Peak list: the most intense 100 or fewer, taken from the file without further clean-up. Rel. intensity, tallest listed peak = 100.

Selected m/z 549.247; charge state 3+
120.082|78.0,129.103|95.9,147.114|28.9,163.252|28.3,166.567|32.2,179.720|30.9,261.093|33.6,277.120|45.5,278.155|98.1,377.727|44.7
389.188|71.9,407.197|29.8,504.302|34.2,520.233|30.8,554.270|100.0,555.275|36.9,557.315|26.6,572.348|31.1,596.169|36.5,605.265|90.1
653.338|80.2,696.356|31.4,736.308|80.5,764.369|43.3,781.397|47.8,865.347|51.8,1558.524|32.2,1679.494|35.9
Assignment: KMESEMEQVFEMK
Confidence: secure, 99%
Formula: C69H112N16O24S3
Theoretical neutral mass: 1644.7198 Da
Share of listed intensity explained: 72%
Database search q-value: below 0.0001
Protein match: Septin-7 isoform X1 (LOC113496464, A0A7E5VT68)
Position in protein: 595-607
Organism: Trichoplusia ni
Observed mass: 1644.719 Da
Peak assignments: y4 (554.270); y2 (278.155); y1-H2O (129.103); b5 (605.265); b6 (736.308); y5 (653.338); imm. F (120.082); b3 (389.188); b7 (865.347); y6 (781.397); int. FE (277.120); y6-NH3 (764.369); y4 M+1 (555.275); int. ME (261.093); y3 (407.197); y1 (147.114)

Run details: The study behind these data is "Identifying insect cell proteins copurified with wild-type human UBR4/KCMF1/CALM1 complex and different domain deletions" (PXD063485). The sample under study is from Trichoplusia ni. Recorded for this sample: strain: High Five cells; material: purified recombinant human UBR4/KCMF1/CALM1 complex with copurified insect proteins; extract: HisTrap affinity and size-exclusion purification. For digestion, trypsin was used. MS2 spectra: HCD, acquired on Orbitrap Exploris 480.